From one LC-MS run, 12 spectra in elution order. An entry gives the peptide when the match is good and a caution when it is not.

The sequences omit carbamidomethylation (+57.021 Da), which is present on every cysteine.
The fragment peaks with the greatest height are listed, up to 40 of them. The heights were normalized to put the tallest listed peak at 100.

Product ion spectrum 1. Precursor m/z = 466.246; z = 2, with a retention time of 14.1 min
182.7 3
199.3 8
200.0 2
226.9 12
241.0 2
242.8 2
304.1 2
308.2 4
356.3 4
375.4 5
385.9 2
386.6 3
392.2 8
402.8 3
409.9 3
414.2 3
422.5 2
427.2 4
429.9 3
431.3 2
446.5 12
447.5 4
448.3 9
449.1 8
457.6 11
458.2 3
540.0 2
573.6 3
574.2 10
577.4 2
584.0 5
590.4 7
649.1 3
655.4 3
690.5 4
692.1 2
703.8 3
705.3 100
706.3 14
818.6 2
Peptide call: LLDQSAER (0.70)
Peak identities: 199.3 is a(2) | 375.4 is y(3) | 409.9 is y(7)^2 | 457.6 is p-H2O^2 | 590.4 is y(5) | 705.3 is y(6) | 706.3 is y(6) iso1 | 818.6 is y(7)

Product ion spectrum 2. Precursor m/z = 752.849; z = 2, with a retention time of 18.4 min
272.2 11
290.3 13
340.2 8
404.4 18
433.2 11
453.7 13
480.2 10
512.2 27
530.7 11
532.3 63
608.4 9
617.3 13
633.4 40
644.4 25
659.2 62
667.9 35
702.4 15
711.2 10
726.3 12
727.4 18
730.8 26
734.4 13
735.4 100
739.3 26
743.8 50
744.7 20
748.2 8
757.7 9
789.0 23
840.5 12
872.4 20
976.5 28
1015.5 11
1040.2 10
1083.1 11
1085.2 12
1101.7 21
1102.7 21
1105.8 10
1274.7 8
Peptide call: GLTQEDIDTQNDR (0.99)
Chemical formula: C59H97N19O27
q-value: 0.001
Peak identities: 272.2 is b(3) | 290.3 is y(2) | 404.4 is y(3) | 512.2 is b(5)-NH3 | 532.3 is y(4) | 617.3 is y(10)^2 | 633.4 is y(5) | 644.4 is b(6) | 667.9 is y(11)^2 | 743.8 is p-H2O^2 | 748.2 is y(6) | 872.4 is b(8) | 976.5 is y(8) | 1101.7 is b(10) | 1105.8 is y(9)

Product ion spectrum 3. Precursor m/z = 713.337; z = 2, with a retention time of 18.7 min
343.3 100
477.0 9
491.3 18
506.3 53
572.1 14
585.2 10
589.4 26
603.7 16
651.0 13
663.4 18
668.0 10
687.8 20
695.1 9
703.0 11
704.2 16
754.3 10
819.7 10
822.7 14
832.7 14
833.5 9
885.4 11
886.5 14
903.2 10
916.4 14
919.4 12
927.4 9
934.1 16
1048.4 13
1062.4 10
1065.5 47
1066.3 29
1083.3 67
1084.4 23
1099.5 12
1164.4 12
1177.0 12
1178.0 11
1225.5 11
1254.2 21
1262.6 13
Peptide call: FTDENNQAYPVK (0.90)
Chemical formula: C63H92N16O22
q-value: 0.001
Peak identities: 343.3 is y(3) | 506.3 is y(4) | 589.4 is b(5)-H2O or y(10)^2 | 916.4 is y(8)-NH3 | 1062.4 is y(9) | 1065.5 is b(9)-H2O | 1083.3 is b(9) | 1084.4 is b(9) iso1 | 1262.6 is b(11)-NH3

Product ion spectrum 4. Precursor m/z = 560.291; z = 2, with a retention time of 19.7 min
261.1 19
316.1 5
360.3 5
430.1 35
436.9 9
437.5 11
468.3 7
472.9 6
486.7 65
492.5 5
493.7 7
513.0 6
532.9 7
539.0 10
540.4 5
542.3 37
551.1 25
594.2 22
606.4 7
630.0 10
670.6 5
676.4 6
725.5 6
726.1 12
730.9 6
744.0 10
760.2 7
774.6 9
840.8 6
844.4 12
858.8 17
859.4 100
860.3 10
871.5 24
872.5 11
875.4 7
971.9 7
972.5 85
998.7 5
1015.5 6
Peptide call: KADAQM[+15.9949]VVIE (0.70)
Peak identities: 261.1 is y(2) | 360.3 is y(3) | 430.1 is b(8)^2 | 486.7 is b(9)^2 | 551.1 is p-H2O^2 | 606.4 is y(5) | 760.2 is b(7) | 859.4 is b(8) | 860.3 is b(8) iso1 | 972.5 is b(9)

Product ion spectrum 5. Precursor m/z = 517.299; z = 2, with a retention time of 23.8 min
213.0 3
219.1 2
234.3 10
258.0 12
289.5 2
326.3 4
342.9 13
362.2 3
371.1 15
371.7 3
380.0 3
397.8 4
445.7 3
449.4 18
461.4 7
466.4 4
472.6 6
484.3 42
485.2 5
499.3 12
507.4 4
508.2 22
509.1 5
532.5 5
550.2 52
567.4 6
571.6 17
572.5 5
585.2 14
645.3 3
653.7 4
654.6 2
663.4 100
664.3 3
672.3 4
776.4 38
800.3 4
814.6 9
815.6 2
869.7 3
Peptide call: SGLILTSQSK (0.99)
Chemical formula: C44H80N12O16
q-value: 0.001
Peak identities: 234.3 is y(2) | 258.0 is b(3) | 362.2 is y(3) | 371.1 is b(4) | 449.4 is y(4) | 466.4 is b(5)-H2O | 484.3 is b(5) | 485.2 is b(5) iso1 | 508.2 is p-H2O^2 | 550.2 is y(5) | 567.4 is b(6)-H2O | 585.2 is b(6) | 645.3 is y(6)-H2O | 663.4 is y(6) | 664.3 is y(6) iso1 | 672.3 is b(7) | 776.4 is y(7) | 800.3 is b(8)

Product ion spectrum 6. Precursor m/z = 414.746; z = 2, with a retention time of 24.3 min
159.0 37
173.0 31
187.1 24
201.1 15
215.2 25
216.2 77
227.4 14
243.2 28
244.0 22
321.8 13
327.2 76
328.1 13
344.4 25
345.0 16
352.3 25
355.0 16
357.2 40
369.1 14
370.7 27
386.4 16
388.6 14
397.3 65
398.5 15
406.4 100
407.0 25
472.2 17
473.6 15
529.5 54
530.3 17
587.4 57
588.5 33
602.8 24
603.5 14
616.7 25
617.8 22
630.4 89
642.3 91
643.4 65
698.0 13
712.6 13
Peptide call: VSIGDPIK (0.70)
Peak identities: 159.0 is a(2) | 187.1 is b(2) | 243.2 is y(2)-NH3 | 321.8 is y(6)^2 | 357.2 is y(3) or b(4) | 472.2 is b(5) or y(4) | 529.5 is y(5) | 530.3 is y(5) iso1 | 642.3 is y(6)

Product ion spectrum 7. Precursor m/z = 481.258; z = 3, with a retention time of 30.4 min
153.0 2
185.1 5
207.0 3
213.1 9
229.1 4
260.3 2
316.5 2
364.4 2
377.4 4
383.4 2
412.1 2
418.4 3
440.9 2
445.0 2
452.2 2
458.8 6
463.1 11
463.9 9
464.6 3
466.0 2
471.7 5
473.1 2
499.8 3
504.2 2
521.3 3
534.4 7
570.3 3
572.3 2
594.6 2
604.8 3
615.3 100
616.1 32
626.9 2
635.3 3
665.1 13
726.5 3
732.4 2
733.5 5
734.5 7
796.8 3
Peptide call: IVYDAFEKVTEK (0.90)
Chemical formula: C67H104N14O21
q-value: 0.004
Peak identities: 213.1 is b(2) | 377.4 is y(3) | 440.9 is y(7)^2 | 615.3 is y(10)^2 | 665.1 is y(11)^2 | 733.5 is y(6)

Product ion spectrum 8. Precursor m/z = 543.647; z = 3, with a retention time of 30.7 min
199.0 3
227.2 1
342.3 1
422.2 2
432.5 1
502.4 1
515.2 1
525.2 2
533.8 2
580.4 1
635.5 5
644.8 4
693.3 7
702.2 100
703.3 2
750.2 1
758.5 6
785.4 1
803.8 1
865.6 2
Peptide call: LIDQSAAQIIETAKK (0.90)
Chemical formula: C71H125N19O24
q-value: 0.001
Peak identities: 199.0 is a(2) | 635.5 is y(12)-H2O^2 | 644.8 is y(12)^2 | 702.2 is y(13)^2 | 758.5 is y(14)^2

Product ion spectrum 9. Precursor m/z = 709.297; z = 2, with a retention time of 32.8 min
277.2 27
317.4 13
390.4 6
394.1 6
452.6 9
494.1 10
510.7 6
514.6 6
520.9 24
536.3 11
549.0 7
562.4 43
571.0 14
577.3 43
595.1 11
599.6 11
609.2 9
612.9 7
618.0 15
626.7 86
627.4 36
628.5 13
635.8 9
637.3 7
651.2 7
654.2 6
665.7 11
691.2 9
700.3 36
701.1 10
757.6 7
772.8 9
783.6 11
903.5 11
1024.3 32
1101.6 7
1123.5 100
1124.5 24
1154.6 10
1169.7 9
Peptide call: no confident match

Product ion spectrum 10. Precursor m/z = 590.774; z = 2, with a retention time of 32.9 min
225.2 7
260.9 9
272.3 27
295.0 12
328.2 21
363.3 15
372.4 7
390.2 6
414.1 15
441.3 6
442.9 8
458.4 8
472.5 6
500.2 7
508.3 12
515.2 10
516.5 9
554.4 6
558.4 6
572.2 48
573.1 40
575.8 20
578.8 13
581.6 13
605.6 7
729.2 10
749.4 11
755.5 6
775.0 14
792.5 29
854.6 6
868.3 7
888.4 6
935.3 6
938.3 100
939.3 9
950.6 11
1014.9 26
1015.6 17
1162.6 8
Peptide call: unidentified

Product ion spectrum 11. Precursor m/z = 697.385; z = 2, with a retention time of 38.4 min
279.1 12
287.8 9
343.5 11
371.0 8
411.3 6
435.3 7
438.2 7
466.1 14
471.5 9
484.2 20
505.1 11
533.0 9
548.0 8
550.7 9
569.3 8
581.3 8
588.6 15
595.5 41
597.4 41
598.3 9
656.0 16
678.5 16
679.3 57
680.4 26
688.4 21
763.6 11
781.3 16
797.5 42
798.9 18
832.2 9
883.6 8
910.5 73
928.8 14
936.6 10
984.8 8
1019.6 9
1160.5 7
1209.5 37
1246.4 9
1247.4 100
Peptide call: AIADILTTEGYVK (0.98)
Chemical formula: C63H104N14O21
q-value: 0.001
Peak identities: 371.0 is b(4) | 466.1 is y(4) or b(5)-H2O | 484.2 is b(5) | 569.3 is a(6) | 595.5 is y(5) | 597.4 is b(6) | 598.3 is b(6) iso1 | 679.3 is y(6)-NH3 | 688.4 is p-H2O^2 | 797.5 is y(7) | 910.5 is y(8) | 1209.5 is y(11) | 1247.4 is b(12)

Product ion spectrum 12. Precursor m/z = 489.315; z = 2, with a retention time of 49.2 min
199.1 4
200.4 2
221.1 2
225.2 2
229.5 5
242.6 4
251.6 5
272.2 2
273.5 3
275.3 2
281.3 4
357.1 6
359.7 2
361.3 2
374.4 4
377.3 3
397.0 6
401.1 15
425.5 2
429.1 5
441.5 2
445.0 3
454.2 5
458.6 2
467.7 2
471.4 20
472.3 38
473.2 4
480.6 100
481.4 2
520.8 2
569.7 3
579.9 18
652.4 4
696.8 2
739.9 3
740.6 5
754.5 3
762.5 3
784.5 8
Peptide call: none found

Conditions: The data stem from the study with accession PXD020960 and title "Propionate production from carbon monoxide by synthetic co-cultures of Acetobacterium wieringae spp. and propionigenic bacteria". The study's record names Acetobacterium wieringae and Anaerotignum neopropionicum DSM 3847. Conditions of this sample: strain: Acetobacterium wieringae strain JM + Anaerotignum neopropionicum DSM 3847; material: cell pellet; treatment: carbon monoxide with 20 mM acetate; medium: basal medium with 1 mM formate, 0.1 g/L yeast extract, 20 mM acetate, CO/N2/CO2 (50:30:20) headspace; time: day 15; extract: SDS lysate, in-gel trypsin digest; fraction: gel slice 4. Protein digestion was performed with trypsin. The mass spectrometer used was LTQ Orbitrap, with CID as the fragmentation method. Low-resolution MS/MS; allow 0.5 m/z on fragment masses.